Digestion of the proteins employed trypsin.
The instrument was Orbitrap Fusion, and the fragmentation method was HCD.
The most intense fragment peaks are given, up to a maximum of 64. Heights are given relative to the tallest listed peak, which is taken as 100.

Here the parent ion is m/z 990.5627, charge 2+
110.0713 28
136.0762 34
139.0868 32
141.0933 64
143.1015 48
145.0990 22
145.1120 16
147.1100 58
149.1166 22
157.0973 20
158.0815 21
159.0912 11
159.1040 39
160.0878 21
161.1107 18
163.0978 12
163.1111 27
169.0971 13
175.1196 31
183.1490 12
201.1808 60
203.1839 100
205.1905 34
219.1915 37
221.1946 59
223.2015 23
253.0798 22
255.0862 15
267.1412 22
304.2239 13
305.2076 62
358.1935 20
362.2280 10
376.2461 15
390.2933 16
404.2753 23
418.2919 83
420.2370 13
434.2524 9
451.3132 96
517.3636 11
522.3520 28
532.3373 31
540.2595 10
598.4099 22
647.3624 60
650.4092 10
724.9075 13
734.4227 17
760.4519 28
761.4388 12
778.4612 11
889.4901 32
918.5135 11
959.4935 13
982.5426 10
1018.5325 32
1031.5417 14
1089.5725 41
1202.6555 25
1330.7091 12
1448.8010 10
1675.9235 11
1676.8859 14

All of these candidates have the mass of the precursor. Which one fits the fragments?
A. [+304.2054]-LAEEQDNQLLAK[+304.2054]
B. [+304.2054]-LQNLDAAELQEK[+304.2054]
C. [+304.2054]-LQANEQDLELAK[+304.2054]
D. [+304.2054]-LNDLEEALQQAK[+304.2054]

Choose D, [+304.2054]-LNDLEEALQQAK[+304.2054]. Matched ions (b and y): 3 for A, 2 for B, 3 for C and 15 for D.

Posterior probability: 0.99
Ion assignments:
ion	m/z
y1 +K[+304.2054]	451.3132
y2 +A	522.3520
y3 +Q	650.4092
y4 +Q	778.4612
y10	1448.8010
y10 2+	724.9075
b1 +[+304.2054]-L	418.2919
b2 +N	532.3373
b3 +D	647.3624
b4 +L	760.4519
b5 +E	889.4901
b6 +E	1018.5325
b7 +A	1089.5725
b8 +L	1202.6555
b9 +Q	1330.7091
y4-NH3	761.4388